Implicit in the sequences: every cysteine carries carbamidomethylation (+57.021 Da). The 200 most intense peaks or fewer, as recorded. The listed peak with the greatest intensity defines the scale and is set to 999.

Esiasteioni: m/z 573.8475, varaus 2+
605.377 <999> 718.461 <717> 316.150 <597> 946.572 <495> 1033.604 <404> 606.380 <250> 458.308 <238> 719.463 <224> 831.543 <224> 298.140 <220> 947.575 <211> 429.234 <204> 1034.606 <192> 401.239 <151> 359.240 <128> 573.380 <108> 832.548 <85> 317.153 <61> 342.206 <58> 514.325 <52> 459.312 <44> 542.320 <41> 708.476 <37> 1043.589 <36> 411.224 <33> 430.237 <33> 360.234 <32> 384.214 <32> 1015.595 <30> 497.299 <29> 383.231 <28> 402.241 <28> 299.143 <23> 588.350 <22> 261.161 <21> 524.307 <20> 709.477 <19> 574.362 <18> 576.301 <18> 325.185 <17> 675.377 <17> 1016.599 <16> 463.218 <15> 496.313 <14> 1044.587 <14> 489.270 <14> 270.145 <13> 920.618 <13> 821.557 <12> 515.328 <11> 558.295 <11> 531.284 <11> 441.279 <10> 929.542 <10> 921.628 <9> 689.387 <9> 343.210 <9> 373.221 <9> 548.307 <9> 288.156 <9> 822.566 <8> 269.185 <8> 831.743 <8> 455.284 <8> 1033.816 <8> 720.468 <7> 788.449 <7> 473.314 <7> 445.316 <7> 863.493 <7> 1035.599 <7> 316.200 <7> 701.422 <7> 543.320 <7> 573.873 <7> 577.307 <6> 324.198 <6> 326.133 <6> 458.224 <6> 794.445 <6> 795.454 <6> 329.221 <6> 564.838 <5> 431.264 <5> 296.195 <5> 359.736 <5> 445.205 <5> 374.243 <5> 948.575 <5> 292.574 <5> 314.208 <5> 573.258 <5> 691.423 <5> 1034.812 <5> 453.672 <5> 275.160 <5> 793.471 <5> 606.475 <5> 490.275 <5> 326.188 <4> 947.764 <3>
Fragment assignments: y(3) = 359.240, y(4) = 458.308, y(5) = 605.377, y(6) = 718.461, y(6)^2+ = 359.736, y(7) = 831.543, y(8) = 946.572, y(9) = 1033.604, b(3) = 316.150, b(4) = 429.234, b(5) = 542.320, b(6) = 689.387, b(7) = 788.449, y(4)-NH3 = 441.279, y(5)-NH3 = 588.350, y(8)-NH3 = 929.542, y(9)-H2O = 1015.595, b(3)-H2O = 298.140, b(4)-H2O = 411.224, b(5)-H2O = 524.307, a(3) = 288.156, a(4) = 401.239, a(5) = 514.325, precursor-H2O^2+ = 564.838, LF internal = 261.161, LLF internal = 374.243, FVLA internal = 431.264, LLFV internal = 473.314, DLLF internal = 489.270, b(3)-H2O isotope = 299.143, b(3) isotope = 317.153, a(4) isotope = 402.241, b(4) isotope = 430.237, y(4) isotope = 459.312, DLLF internal isotope = 490.275, a(5) isotope = 515.328, b(5) isotope = 543.320, y(5) isotope = 606.380, y(6) isotope = 719.463, y(6) 2nd isotope = 720.468, y(7) isotope = 832.548, y(8) isotope = 947.575, y(8) 2nd isotope = 948.575, y(9)-H2O isotope = 1016.599, y(9) isotope = 1034.606
Best match: LSDLLFVLAR, 0.99
Molecular formula: C54H91N13O14
Backbone bonds with an ion: 7 of 9
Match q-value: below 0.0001
Order not fixed by the main ion series: L8-R10

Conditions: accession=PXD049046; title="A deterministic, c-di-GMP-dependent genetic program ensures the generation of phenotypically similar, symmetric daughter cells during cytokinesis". The sample is from Myxococcus xanthus. Recorded for this sample: material: cells; treatment: biotin 100 µM and cephalexin 35 µg/ml; time: 4 h; medium: 1% CTT liquid medium; extract: streptavidin enrichment of biotinylated proteins, on-bead tryptic digest. Enzyme: trypsin. Measured on Orbitrap Exploris 480 (HCD).